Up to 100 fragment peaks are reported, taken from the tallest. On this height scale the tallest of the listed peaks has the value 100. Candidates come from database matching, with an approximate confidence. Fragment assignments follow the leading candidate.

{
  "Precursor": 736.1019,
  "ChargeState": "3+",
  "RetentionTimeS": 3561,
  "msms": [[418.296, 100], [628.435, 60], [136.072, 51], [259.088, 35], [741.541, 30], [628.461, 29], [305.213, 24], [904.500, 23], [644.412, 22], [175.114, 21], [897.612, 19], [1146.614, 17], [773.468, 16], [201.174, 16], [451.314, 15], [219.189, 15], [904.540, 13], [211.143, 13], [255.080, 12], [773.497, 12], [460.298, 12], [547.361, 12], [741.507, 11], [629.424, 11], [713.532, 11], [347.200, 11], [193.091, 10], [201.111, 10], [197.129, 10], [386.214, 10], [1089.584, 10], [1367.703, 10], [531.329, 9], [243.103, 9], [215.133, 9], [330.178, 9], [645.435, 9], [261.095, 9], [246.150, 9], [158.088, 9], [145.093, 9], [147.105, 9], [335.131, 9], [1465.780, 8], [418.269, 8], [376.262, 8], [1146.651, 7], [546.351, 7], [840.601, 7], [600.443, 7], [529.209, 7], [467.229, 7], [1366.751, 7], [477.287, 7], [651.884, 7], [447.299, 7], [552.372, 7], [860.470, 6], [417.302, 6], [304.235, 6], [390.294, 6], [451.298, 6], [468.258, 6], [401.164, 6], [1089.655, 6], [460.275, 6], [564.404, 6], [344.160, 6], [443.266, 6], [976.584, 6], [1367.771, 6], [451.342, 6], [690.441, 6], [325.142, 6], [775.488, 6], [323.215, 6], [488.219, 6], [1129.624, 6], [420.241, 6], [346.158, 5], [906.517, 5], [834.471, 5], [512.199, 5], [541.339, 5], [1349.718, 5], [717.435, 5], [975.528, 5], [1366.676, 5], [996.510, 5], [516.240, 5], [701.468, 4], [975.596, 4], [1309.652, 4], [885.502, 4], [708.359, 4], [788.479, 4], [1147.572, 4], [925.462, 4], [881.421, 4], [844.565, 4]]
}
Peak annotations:
| m/z | ion |
|---|---|
| 347.200 | y3 +TAR |
| 531.329 | y5 +AL |
| 644.412 | y6 +L |
| 904.500 | y8 +ME |
| 975.528 | y9 +A |
| 1089.584 | y10 +N |
| 1146.614 | y11 +G |
| 1309.652 | y12 +Y |
| 1366.676 | y13 +G |
| 418.296 | b1 +(itraq8)-L |
| 628.435 | b3 +PL |
| 741.507 | b4 +I |
| 840.601 | b5 +V |
| 897.612 | b6 +G |
| 330.178 | y3-NH3 |
| 443.266 | y4-NH3 |
| 390.294 | a1 |
| 600.443 | a3 |
| 305.213 | cleaved tag |
Top candidate: (itraq8)-LPLIVGYGNAMELALTAR
How sure: 99%
Modified residues: an iTRAQ 8-plex tag on the N-terminus
Molecular formula: C93[13C]7H168N25[15N]O27S
Calculated monoisotopic mass: 2205.2498 Da
Share of listed intensity explained: 33%
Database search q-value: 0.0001
Precursor neutral mass: 2205.284 Da
Order taken from the database: P2-L3, M11-E12, A14-L15, T16-R18

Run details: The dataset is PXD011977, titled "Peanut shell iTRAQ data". This sample is of Arachis hypogaea origin. Proteins were digested with trypsin. Run on TripleTOF 5600.